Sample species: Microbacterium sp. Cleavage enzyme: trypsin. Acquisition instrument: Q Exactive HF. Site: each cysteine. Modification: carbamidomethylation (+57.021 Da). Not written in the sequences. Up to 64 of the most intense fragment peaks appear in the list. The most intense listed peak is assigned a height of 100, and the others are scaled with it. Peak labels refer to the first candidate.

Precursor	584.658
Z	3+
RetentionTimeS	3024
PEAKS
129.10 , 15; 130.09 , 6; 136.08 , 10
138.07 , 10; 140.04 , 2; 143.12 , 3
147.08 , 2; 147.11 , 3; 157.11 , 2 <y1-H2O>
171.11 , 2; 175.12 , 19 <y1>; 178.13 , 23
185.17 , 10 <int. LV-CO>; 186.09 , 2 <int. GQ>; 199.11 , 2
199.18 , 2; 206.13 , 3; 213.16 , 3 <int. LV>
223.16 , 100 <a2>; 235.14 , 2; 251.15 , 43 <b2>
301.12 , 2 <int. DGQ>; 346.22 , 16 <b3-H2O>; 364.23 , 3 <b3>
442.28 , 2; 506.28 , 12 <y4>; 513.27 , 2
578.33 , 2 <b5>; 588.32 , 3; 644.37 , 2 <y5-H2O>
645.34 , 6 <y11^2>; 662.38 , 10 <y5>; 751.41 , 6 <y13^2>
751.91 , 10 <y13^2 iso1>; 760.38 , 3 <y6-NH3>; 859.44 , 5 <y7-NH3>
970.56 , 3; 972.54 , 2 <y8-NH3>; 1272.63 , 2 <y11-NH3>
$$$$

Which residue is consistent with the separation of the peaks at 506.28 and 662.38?
The interval measures 156.10 and matches arginine (R), residue mass 156.10.

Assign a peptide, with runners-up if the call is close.
HILVDGQLVDRPSFR
Confidence: 0.99

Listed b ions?
b2, b3 and b5.

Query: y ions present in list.
y1, y4, y5, y11 and y13.

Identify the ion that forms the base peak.
At m/z 223.16 the ion is a2, which denotes the first 2 residues (HI), charge 1+, minus CO.

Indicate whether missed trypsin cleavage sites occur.
Count: 0.